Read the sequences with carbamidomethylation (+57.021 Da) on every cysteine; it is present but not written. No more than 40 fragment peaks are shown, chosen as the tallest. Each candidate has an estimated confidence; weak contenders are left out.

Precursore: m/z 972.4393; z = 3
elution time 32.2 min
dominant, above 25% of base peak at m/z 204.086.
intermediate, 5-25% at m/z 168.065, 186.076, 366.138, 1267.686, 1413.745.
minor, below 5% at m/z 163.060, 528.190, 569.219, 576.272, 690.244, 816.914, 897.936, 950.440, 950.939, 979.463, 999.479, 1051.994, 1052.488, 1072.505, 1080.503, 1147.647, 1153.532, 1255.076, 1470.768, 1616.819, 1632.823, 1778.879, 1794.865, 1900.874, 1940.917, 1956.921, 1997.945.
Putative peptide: unidentified
Measured neutral mass: 2914.296 Da

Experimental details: Digestion: trypsin. Ions fragmented via HCD.